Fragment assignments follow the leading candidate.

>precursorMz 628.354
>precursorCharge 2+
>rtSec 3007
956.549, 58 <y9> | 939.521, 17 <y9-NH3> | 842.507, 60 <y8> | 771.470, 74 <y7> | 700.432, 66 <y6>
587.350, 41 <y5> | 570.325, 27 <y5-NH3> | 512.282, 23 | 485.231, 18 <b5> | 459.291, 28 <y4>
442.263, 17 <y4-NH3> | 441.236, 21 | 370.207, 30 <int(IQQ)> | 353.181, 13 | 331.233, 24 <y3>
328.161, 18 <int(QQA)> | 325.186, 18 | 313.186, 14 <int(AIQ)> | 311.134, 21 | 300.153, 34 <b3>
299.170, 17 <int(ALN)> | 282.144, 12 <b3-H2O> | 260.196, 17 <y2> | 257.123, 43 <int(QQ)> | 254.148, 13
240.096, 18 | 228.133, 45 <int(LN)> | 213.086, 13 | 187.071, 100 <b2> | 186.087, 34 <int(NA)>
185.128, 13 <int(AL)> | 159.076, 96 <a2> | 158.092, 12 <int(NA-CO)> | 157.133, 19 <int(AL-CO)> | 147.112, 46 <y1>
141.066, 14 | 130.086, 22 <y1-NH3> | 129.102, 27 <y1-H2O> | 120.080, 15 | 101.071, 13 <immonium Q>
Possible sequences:
* DALNAAIQQAIK, 99%
Elemental formula: C54H94N16O18
Calculated mass: 1254.6932 Da
Share of listed intensity explained: 86%
Bond coverage: 10 of 11
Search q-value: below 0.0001
Neutral mass: 1254.693 Da

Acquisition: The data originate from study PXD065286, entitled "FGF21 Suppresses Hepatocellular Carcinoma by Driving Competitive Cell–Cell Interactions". The specimen is from Canis lupus familiaris. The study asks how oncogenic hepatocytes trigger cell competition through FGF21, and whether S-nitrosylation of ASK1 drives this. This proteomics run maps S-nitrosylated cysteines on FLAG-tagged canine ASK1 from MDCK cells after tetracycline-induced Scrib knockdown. Proteins were cut into peptides with trypsin. Acquired on Q Exactive.